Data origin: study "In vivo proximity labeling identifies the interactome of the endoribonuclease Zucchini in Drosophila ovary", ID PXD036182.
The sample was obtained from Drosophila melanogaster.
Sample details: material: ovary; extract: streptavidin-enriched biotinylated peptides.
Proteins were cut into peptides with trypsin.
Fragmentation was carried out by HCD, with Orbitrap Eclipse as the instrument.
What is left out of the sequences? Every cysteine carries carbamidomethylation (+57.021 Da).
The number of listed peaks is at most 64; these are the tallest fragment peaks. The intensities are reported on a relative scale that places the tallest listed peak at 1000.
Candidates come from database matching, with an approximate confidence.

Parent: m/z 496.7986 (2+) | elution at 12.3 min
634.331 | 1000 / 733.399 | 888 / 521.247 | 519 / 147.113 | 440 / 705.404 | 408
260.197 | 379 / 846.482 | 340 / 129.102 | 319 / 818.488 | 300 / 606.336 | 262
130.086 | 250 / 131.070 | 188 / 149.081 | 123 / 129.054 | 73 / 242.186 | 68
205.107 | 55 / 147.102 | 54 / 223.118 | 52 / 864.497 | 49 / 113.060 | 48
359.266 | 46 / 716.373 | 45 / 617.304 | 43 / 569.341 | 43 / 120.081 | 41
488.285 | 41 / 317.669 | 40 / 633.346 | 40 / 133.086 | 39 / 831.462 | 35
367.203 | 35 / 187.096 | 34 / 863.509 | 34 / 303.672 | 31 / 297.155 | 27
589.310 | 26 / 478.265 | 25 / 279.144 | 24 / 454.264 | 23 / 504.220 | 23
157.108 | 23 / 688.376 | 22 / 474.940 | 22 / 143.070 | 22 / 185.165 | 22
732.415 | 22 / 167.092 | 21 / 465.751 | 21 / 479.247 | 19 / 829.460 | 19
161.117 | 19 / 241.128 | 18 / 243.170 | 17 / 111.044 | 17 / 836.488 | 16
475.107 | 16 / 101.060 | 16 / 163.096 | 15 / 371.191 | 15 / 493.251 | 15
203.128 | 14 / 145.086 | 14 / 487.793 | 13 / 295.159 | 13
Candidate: RYSNIVLK
Posterior probability: 99%
Lower-ranked matches: none found
Mods: none; Monoisotopic mass: 991.5815 Da; Mass error: +1.2 ppm; Backbone bonds with an ion: 5 of 7; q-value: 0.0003; Neutral mass: 991.583 Da; Order not fixed by the main ion series: Y2-N4
Identified fragments:
y1+ 147.11
y2+ 260.20
y3+ 359.27
y7+ 836.49
b4+ 521.25
b5+ 634.33
b5++ 317.67
b6+ 733.40
b6++ 367.20
b7+ 846.48
y1-H2O+ 129.10
y1-NH3+ 130.09
y2-H2O+ 242.19
y2-NH3+ 243.17
b4-NH3+ 504.22
b5-NH3+ 617.30
b6-NH3+ 716.37
b7-NH3+ 829.46
a4+ 493.25
a5+ 606.34
a6+ 705.40
a7+ 818.49
p-H2O++ 487.79
p-NH3++ 488.29